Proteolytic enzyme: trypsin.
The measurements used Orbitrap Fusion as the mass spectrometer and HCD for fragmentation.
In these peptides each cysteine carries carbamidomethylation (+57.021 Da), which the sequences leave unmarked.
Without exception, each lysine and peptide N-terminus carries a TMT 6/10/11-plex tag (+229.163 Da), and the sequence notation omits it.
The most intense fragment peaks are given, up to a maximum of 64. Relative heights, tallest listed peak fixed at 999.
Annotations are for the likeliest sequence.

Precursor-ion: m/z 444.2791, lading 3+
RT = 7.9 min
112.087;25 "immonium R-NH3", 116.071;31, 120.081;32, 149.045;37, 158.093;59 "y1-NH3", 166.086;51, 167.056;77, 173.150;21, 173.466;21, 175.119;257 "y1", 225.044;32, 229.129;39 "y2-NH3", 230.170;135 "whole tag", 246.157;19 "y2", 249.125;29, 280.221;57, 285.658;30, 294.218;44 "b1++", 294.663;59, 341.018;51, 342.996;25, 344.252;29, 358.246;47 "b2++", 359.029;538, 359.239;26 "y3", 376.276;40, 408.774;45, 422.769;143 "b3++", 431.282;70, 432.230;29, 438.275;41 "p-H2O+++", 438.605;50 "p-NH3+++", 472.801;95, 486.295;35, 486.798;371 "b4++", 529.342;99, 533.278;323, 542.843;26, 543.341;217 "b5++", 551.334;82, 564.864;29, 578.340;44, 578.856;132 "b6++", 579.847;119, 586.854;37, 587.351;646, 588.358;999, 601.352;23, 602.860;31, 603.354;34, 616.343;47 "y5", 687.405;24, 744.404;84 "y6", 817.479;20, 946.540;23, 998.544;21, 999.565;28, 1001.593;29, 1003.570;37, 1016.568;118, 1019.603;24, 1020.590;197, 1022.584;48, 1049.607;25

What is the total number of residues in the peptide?
Its length is 7 residues.

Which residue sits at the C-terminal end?
Arginine, R.

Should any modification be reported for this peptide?
No.

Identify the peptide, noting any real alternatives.
* KQEQLAR, 99%

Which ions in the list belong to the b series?
b1, b2, b3, b4, b5 and b6.

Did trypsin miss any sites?
n = 1; after K1.